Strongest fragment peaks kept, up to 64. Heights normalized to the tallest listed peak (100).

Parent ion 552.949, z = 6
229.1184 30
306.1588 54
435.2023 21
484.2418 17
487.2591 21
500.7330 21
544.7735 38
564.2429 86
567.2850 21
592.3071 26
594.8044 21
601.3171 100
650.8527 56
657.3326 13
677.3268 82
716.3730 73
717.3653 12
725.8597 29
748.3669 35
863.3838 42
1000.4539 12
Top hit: STTLKEASDLSNKEGTLSHTLVHDALEEMR (prob. 90%)
PTMs: none | Elemental formula: C138H230N40O52S | Bond coverage: 10 of 29 | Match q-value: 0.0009 | Protein match: Biopolymer transport protein ExbB (exbB, A0AAP9SS09) | Protein positions: 154-183 | Organism: Pseudomonas putida | Observed mass: 3311.650 Da | Residues whose order the peaks leave open: S1-S11, N12-S18, T20-V22, M29-R30
What each peak is: 229.1184 [int. DL] | 306.1588 [y(2)] | 435.2023 [y(3)] | 484.2418 [y(12)+++] | 500.7330 [y(8)++] | 564.2429 [y(4)] | 567.2850 [b(11)++] | 657.3326 [y(11)++] | 677.3268 [y(5)] | 725.8597 [y(12)++] | 748.3669 [y(6)] | 863.3838 [y(7)] | 1000.4539 [y(8)]

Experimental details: The origin of the sample is Pseudomonas putida KT2440. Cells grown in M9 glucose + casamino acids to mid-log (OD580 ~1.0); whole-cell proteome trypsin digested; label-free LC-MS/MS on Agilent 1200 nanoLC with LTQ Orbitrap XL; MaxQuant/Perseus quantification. Sample details: strain: PaW85 (KT2440 isogenic); material: whole cells; genotype: truA deletion; medium: M9 glucose + casamino acids; time: mid-log phase. Digest: trypsin. Data acquired on LTQ Orbitrap XL.